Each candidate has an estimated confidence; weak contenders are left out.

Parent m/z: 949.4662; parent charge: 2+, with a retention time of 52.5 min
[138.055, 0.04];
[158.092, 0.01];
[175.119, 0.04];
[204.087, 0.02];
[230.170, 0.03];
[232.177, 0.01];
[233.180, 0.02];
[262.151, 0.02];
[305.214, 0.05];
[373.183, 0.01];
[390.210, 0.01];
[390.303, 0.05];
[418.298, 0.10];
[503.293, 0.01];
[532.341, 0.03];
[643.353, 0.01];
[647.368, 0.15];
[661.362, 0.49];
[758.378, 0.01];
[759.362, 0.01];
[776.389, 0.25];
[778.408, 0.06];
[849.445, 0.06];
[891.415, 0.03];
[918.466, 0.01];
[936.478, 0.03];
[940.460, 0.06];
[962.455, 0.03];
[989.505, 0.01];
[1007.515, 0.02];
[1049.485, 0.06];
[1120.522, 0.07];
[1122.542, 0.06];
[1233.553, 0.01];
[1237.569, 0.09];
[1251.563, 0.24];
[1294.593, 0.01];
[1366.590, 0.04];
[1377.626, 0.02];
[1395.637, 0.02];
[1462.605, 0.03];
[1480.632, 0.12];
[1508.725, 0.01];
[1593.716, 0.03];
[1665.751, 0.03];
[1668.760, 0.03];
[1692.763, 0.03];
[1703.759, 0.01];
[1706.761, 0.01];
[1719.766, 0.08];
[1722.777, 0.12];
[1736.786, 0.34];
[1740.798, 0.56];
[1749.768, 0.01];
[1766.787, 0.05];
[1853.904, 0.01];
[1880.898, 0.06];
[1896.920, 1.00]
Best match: [TMTpro]-LNDMASADDGTLQSR
Chance of being right: 0.99
Mods: a TMTpro tag on the N-terminus
Calculated mass: 1896.9172 Da
Explained intensity: 48%
Cleavages seen: 14 of 14
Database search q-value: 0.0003
Observed mass: 1896.918 Da
Labelled peaks:
| m/z | ion |
|---|---|
| 158.092 | y1-17 |
| 175.119 | y1 |
| 262.151 | y2 |
| 305.214 | cleaved tag |
| 373.183 | y3-17 |
| 390.210 | y3 |
| 390.303 | a1 |
| 418.298 | b1 |
| 503.293 | y4 |
| 532.341 | b2 |
| 643.353 | y6-18 |
| 647.368 | b3 |
| 661.362 | y6 |
| 758.378 | y7-18 |
| 759.362 | y7-17 |
| 776.389 | y7 |
| 778.408 | b4 |
| 849.445 | b5 |
| 891.415 | y8 |
| 918.466 | b6-18 |
| 936.478 | b6 |
| 940.460 | precursor-18^2 |
| 962.455 | y9 |
| 989.505 | b7-18 |
| 1007.515 | b7 |
| 1049.485 | y10 |
| 1120.522 | y11 |
| 1122.542 | b8 |
| 1233.553 | y12-18 |
| 1237.569 | b9 |
| 1251.563 | y12 |
| 1294.593 | b10 |
| 1366.590 | y13 |
| 1377.626 | b11-18 |
| 1395.637 | b11 |
| 1480.632 | y14 |
| 1508.725 | b12 |

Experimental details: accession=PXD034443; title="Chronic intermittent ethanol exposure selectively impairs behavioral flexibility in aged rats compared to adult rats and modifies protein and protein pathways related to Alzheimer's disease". Source species: Rattus norvegicus. Conditions of this sample: material: hippocampus; time: aged (70 weeks old at start); tmt mix: ethanol gavage and water gavage rats; fraction: 15. Proteins were proteolysed with trypsin. For these measurements the instrument was Q Exactive HF.